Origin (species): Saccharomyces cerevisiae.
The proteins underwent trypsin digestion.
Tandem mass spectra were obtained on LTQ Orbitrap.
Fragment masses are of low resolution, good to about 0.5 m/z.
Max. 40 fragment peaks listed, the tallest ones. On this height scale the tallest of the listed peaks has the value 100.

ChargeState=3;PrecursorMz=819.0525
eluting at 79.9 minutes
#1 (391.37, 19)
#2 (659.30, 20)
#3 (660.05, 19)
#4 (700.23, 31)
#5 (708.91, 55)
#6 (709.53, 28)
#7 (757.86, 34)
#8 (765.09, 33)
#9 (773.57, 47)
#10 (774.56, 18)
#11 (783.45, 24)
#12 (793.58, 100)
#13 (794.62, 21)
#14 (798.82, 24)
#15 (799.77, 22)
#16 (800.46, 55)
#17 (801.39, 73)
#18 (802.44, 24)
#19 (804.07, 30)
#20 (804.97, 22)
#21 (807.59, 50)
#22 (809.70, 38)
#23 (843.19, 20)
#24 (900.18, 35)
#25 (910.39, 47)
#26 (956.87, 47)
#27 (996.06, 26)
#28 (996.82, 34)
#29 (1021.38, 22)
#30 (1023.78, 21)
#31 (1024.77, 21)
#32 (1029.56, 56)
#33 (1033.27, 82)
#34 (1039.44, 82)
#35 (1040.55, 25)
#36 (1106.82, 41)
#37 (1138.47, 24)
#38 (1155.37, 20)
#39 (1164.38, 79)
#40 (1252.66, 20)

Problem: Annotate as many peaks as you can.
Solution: 391.37 -> y3; 910.39 -> y8; 1039.44 -> y9; 1138.47 -> y10; 1252.66 -> y11; 700.23 -> y12 2+; 1164.38 -> y20 2+; 659.30 -> b11 2+; 708.91 -> b12 2+; 773.57 -> b13 2+; 1033.27 -> b18 2+; 1106.82 -> b19 2+; 1021.38 -> y9-H2O; 1155.37 -> b20 2+ or y20-H2O 2+; 1040.55 -> y9 M+1

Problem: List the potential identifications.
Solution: KTERPMNAQFNVESEMGDFPK
Confidence: high, 99%
Alternatives: none in contention

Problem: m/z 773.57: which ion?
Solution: You are looking at b13 2+ at m/z 773.57, which corresponds to the first 13 residues (KTERPMNAQFNVE), charge 2+.

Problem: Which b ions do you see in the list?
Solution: b11, b12, b13, b18 and b19.